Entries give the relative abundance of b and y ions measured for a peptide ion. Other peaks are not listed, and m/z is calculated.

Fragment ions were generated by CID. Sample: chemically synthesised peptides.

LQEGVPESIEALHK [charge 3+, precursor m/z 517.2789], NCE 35
242.150	12	b2
371.193	3	b3
397.256	2	y3
399.229	2	y7^2+
468.293	2	y4
512.277	1	y9^2+
527.282	2	b5
561.811	1	y10^2+
590.322	18	y11^2+
597.336	3	y5
654.843	100	y12^2+
710.420	17	y6
718.873	6	y13^2+
797.452	4	y7
1023.547	6	y9

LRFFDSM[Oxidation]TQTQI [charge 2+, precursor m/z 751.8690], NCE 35
260.160	6	y2
270.192	8	b2
361.208	16	y3
417.261	3	b3
489.267	5	y4
507.739	2	b8^2+
564.329	19	b4
571.769	9	b9^2+
590.314	13	y5
622.292	31	b10^2+
679.356	39	b5
686.322	100	b11^2+
695.327	4	y11^2+
737.350	3	y6
766.388	9	b6
824.382	14	y7
913.424	34	b7
939.409	7	y8
1014.471	23	b8
1086.477	3	y9
1142.530	76	b9
1233.546	16	y10
1243.578	45	b10
1371.636	2	b11

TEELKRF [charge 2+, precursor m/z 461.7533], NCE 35
166.086	11	y1
231.098	53	b2
282.187	4	y4^2+
322.187	27	y2
346.708	36	y5^2+
360.140	33	b3
379.214	46	b6^2+
411.229	22	y6^2+
450.282	40	y3
473.224	9	b4
563.366	54	y4
601.319	3	b5
692.409	100	y5
757.420	4	b6
821.452	3	y6

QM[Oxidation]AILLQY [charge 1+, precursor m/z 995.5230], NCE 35
310.140	2	y2
347.138	2	b3
423.224	3	y3
460.222	13	b4
536.308	8	y4
573.307	22	b5
649.392	5	y5
686.391	53	b6
720.429	7	y6
814.449	100	b7
867.464	1	y7

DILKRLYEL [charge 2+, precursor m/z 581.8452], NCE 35
229.118	21	b2
261.145	4	y2
342.202	5	b3
411.248	12	y6^2+
424.208	2	y3
451.777	13	b7^2+
467.790	82	y7^2+
470.297	2	b4
516.298	100	b8^2+
524.332	69	y8^2+
537.292	8	y4
626.398	6	b5
693.393	30	y5
739.482	13	b6
821.488	36	y6
902.546	24	b7
934.572	28	y7
1031.588	6	b8

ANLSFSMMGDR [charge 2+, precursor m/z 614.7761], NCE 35
175.119	3	y1
186.087	11	b2
290.146	5	y2
299.171	17	b3
347.167	28	y3
386.203	17	b4
422.178	2	y7^2+
465.694	1	y8^2+
478.208	31	y4
522.236	22	y9^2+
533.272	13	b5
579.258	10	y10^2+
609.248	17	y5
696.280	72	y6
751.344	8	b7
843.349	79	y7
882.385	9	b8
930.381	100	y8
939.406	2	b9
1043.465	29	y9
1054.433	4	b10

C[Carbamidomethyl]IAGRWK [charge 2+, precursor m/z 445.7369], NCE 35
147.113	2	y1
274.122	18	b2
309.180	2	y5^2+
333.192	2	y2
345.159	8	b3
365.722	12	y6^2+
372.684	4	b6^2+
489.293	6	y3
546.315	20	y4
558.282	4	b5
617.352	100	y5
730.436	3	y6
744.361	5	b6

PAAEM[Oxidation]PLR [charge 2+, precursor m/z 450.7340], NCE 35
169.097	29	b2
175.119	7	y1
240.134	16	b3
266.649	1	y4^2+
288.203	3	y2
331.171	2	y5^2+
366.689	2	y6^2+
369.177	23	b4
385.256	29	y3
402.208	4	y7^2+
516.212	13	b5
532.291	33	y4
661.334	30	y5
726.349	5	b7
732.371	100	y6
803.408	38	y7

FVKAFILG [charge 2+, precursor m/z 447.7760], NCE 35
189.123	15	y2
247.144	11	b2
302.207	2	y3
353.718	5	b6^2+
374.242	2	y7^2+
375.239	4	b3
410.260	100	b7^2+
593.345	4	b5
648.408	28	y6
706.429	64	b6
819.513	1	b7

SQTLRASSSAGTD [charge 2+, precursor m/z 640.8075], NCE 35
216.098	9	b2
235.092	10	y2
292.114	19	y3
317.146	6	b3
363.151	9	y4
430.230	1	b4
450.183	19	y5
495.254	8	b10^2+
523.765	13	b11^2+
533.262	4	y11^2+
537.215	30	y6
574.289	96	b12^2+
586.331	23	b5
624.247	18	y7
657.368	21	b6
695.284	14	y8
744.400	56	b7
831.432	43	b8
851.385	17	y9
918.464	45	b9
964.469	10	y10
989.501	100	b10
1046.522	35	b11
1065.517	31	y11

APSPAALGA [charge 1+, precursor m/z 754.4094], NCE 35
256.129	2	b3
353.182	17	b4
424.219	29	b5
495.256	23	b6
499.287	53	y6
586.320	11	y7
608.340	100	b7
665.362	23	b8
683.372	4	y8

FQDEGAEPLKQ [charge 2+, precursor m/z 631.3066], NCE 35
275.171	12	y2
276.134	18	b2
388.255	4	y3
391.161	9	b3
485.308	100	y4
493.743	2	y9^2+
520.204	9	b4
557.772	35	y10^2+
558.272	32	b10^2+
577.225	20	b5
614.351	46	y5
648.262	5	b6
685.388	6	y6
742.409	30	y7
777.305	50	b7
871.452	15	y8
874.358	2	b8
986.479	71	y9
987.442	50	b9
1114.537	22	y10
1115.537	59	b10

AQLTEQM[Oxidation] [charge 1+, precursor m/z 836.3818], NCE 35
294.112	37	y2
313.187	6	b3
414.235	9	b4
423.154	15	y3
524.202	60	y4
543.277	33	b5
637.286	90	y5
671.336	100	b6
765.345	3	y6

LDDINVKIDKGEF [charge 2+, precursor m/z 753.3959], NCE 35
229.118	3	b2
344.145	25	b3
352.150	2	y3
354.682	1	y6^2+
399.721	3	b7^2+
457.229	5	b4
468.263	3	y8^2+
480.245	19	y4
513.777	2	b9^2+
525.285	11	y9^2+
571.272	8	b5
577.824	5	b10^2+
581.827	45	y10^2+
595.272	28	y5
606.335	9	b11^2+
639.340	100	y11^2+
670.341	62	b6
696.854	18	y12^2+
708.356	31	y6
798.436	7	b7
836.451	53	y7
911.520	12	b8
935.520	17	y8
1026.547	17	b9
1049.563	33	y9
1154.642	11	b10
1162.647	9	y10
1211.663	6	b11
1277.674	2	y11